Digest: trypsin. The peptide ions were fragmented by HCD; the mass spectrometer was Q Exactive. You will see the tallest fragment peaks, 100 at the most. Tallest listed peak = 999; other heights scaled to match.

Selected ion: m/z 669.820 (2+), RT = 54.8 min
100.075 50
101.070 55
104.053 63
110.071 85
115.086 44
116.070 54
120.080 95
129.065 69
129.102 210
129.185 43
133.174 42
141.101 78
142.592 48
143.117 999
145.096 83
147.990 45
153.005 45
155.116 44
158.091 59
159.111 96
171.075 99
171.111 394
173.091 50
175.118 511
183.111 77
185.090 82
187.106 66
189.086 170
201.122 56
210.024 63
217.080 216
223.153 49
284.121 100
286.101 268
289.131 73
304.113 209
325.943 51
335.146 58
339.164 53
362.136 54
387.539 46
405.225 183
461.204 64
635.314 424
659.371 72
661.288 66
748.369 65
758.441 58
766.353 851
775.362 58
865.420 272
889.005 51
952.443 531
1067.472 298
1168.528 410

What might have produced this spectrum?
AVTDSVMTEVMR, probability 99%

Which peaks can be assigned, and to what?
- y1, 175.118
- y3, 405.225
- y5, 635.314
- y6, 766.353
- y7, 865.420
- y8, 952.443
- y9, 1067.472
- y10, 1168.528
- b2, 171.111
- y1-NH3, 158.091
- y2-NH3, 289.131
- a2, 143.117
- internal SV-CO, 159.111
- internal VT-H2O, 183.111
- internal SV, 187.106
- internal TD-CO, 189.086
- internal VT, 201.122
- internal TD, 217.080
- internal TDS-H2O, 286.101
- internal TDS, 304.113
- internal MTE, 362.136
- internal VMTE, 461.204
- M immonium, 104.053

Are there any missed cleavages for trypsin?
No missed sites.

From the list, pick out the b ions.
b2.

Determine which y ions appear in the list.
y1, y3, y5, y6, y7, y8, y9 and y10.

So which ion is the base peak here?
The identity of the m/z 143.117 peak is a2: the first 2 residues (AV), charge 1+, minus CO.